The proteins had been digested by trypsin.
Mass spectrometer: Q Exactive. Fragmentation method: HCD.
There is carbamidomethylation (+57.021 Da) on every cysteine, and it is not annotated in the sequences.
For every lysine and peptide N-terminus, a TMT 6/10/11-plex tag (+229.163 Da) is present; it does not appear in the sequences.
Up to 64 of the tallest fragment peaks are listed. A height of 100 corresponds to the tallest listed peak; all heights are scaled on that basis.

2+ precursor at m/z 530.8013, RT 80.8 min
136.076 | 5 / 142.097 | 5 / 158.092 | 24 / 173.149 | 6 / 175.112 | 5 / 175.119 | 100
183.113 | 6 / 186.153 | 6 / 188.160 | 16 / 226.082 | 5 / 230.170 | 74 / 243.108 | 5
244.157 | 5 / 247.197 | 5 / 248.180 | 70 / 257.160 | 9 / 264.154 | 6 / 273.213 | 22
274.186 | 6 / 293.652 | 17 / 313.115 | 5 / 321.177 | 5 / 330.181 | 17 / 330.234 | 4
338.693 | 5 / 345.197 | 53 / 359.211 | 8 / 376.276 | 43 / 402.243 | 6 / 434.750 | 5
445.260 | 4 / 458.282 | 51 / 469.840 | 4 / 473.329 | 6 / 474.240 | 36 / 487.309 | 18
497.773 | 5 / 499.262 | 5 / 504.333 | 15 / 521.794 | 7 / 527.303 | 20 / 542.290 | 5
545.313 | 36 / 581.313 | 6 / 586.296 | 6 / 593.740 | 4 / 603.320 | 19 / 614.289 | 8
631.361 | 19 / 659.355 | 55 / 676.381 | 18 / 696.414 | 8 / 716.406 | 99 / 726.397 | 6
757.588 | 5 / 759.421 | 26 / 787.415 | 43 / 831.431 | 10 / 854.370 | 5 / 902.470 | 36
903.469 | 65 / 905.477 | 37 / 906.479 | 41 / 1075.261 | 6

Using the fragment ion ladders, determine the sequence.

Converting the precursor at m/z 530.8013 (2+) to neutral mass gives 1059.588 Da.

Take water plus a proton (19.018) as the start and read the y series from the C-terminus:
y1 175.119: +156.101 = R
y2 274.186: +99.067 = V
y3 402.243: +128.057 = Q
y5 603.320: +201.077 = perhaps N + S (order unknown)
y6 716.406: +113.086 = L/I
From the end of the y ladder to the whole peptide (MH+): 344.19 = D with the terminal +229.16

b series, N-terminal residue first, counted from a proton (1.007):
b1 345.197: +344.190 = D with the terminal +229.16
b2 458.282: +113.085 = L/I
b3 545.313: +87.031 = S
b4 659.355: +114.042 = N
b5 787.415: +128.060 = Q
Gap from the last b ion to MH+ - H2O: 255.17 = perhaps R + V (order unknown)

matched_peptide = DLSNQVR; calculated_mass = 1059.588 Da. Telling L from I takes more than these masses.

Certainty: 0.99
Assignments: {"175.119": "y1", "716.406": "y6", "230.170": "tag ion", "659.355": "b4", "345.197": "b1", "458.282": "b2", "787.415": "b5", "545.313": "b3", "759.421": "a5", "158.092": "y1-NH3", "527.303": "b3-H2O", "631.361": "a4", "603.320": "y5", "293.652": "y5-NH3(2+)", "257.160": "y2-NH3", "521.794": "parent-H2O(2+)", "274.186": "y2", "402.243": "y3", "586.296": "y5-NH3", "499.262": "y4-NH3", "243.108": "internal-NQ"}